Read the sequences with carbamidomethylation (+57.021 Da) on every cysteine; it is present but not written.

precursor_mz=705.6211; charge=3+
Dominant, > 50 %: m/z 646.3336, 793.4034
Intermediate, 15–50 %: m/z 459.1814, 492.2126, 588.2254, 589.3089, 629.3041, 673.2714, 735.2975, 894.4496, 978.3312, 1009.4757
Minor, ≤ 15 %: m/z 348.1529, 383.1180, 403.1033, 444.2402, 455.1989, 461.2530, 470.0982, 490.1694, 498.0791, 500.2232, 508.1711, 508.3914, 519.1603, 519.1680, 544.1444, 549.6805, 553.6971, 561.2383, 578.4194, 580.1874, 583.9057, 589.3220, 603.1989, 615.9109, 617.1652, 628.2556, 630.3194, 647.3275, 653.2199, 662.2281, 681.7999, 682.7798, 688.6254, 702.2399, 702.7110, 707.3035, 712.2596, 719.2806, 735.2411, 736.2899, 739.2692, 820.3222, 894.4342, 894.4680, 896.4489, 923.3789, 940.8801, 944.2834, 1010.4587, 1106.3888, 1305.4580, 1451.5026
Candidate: SENQEFY[Phospho]QDTFGQQWK (0.99)
Mods: phosphorylation on Y7; Calculated mass: 2113.8419 Da; Bond coverage: 10 of 15; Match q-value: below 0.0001; Protein match: Heterogeneous nuclear ribonucleoprotein Q (SYNCRIP, O60506); Protein positions: 608-623; Neutral mass: 2113.841 Da
Interpreted peaks: 459.18 b4+; 461.25 y3+; 492.21 int QDTF; 519.17 int FY[Phospho]Q; 588.23 b5+; 589.31 y4+; 629.30 y5-NH3+; 646.33 y5+; 707.30 a6+; 735.30 b6+; 793.40 y6+; 820.32 y12-NH3++; 894.45 y7+; 978.33 b7+; 1009.48 y8+; 1106.39 b8+

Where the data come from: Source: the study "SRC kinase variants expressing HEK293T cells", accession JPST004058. The sample was obtained from Homo sapiens. Conditions of this sample: strain: HEK293T; material: cell lysate; extract: TiO2 phosphopeptide enrichment. Proteolysis was carried out with trypsin.